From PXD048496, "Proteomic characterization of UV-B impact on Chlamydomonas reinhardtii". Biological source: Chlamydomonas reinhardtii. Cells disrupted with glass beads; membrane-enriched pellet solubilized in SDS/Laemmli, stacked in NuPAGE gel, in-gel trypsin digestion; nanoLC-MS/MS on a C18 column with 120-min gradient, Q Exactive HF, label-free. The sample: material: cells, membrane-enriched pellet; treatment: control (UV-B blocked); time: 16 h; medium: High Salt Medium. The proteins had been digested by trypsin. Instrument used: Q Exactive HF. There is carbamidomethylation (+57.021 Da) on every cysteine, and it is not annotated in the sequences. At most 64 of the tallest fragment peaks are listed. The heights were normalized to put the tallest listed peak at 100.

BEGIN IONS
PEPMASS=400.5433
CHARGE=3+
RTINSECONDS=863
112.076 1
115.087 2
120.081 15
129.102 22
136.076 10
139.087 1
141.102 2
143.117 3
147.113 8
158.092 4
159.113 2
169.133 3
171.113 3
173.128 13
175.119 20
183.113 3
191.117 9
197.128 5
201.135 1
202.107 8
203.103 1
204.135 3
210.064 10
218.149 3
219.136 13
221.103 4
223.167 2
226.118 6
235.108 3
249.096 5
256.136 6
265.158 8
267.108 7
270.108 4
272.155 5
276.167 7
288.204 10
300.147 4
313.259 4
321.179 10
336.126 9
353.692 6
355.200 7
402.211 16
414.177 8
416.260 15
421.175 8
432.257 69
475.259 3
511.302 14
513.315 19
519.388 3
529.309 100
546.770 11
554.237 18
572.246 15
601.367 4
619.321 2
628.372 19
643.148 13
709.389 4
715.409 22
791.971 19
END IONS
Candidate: AFEHSVPSGLR
Reliability: near certain
Mods: none; Formula: C53H82N16O16; Theoretical neutral mass: 1198.6095 Da; Error: -1.2 ppm; Matched intensity: 55%; Backbone bonds with an ion: 6 of 10; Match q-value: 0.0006; Protein match: WD repeat-containing protein 75 second beta-propeller domain-containing protein (CHLRE_04g215350v5, A0A2K3DTS3); Location: 204-214; Neutral mass: 1198.608 Da; Stretches of unproven order: A1-H4, S8-G9
Peak assignments: 120.08 is immonium F | 143.12 is int(GL-CO) | 158.09 is y1-NH3 | 169.13 is int(VP-CO) | 171.11 is int(GL) | 175.12 is y1 | 191.12 is a2 | 197.13 is int(VP) | 249.10 is int(EH-H2O) | 265.16 is y5^2 | 267.11 is int(EH) | 288.20 is y2 | 355.20 is int(PSGL) | 414.18 is int(FEH) | 432.26 is y4 | 511.30 is y5-H2O | 529.31 is y5 | 554.24 is b5-H2O | 572.25 is b5 | 628.37 is y6 | 715.41 is y7